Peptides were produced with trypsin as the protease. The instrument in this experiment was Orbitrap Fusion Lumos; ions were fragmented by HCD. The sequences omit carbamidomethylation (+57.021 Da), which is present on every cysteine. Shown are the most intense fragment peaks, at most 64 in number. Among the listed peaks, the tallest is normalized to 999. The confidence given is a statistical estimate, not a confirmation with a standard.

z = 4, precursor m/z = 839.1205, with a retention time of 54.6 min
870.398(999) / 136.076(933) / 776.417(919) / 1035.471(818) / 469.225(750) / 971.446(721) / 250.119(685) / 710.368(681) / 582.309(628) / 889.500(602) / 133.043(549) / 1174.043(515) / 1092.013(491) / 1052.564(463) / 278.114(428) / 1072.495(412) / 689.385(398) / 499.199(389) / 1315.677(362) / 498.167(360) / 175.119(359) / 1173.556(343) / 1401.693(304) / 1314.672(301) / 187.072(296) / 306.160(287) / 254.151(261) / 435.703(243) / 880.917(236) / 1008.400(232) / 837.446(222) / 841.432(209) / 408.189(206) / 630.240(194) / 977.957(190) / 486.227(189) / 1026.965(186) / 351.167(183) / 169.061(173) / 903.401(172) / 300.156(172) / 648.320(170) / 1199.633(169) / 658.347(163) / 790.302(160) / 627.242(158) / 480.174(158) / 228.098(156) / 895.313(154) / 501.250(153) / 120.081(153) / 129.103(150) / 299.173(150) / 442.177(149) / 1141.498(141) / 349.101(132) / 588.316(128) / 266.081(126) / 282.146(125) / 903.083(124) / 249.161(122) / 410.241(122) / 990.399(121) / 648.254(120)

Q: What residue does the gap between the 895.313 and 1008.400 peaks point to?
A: A residue mass of 113.084, that of leucine or isoleucine (L/I), matches the observed gap of 113.087.

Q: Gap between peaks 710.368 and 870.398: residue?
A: The difference is 160.030, which corresponds to cysteine (C) with carbamidomethylation, residue mass 160.031.

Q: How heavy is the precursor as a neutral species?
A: M = (m/z − 1.00728) × 4 = 3352.453 Da.

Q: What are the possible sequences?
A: EGICGMCSLYIN[Deamidated]GHPHGPATGATTCQLYMR, almost certain, 98%

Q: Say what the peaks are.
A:
| m/z | ion |
|---|---|
| 133.043 | immonium C(cam) |
| 136.076 | immonium Y |
| 169.061 | b2-H2O |
| 175.119 | y1 |
| 187.072 | b2 |
| 282.146 | b3-H2O |
| 300.156 | b3 |
| 306.160 | y2 |
| 349.101 | int(CGM) |
| 435.703 | y6++ |
| 442.177 | b4-H2O |
| 469.225 | y3 |
| 486.227 | y7++ |
| 499.199 | b5-H2O |
| 582.309 | y4 |
| 630.240 | b6-H2O |
| 648.254 | b6 |
| 710.368 | y5 |
| 870.398 | y6 |
| 880.917 | y16++ |
| 895.313 | b8 |
| 971.446 | y7 |
| 977.957 | y18++ |
| 1008.400 | b9 |
| 1026.965 | y19-NH3++ |
| 1035.471 | y19++ |
| 1072.495 | y8 |
| 1092.013 | y20++ |
| 1141.498 | b22++ |

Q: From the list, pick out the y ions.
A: y1, y2, y3, y4, y5, y6, y7, y8, y16, y18, y19 and y20.

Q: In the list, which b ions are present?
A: b2, b3, b6, b8, b9 and b22.

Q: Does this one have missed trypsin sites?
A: Missed sites: 0.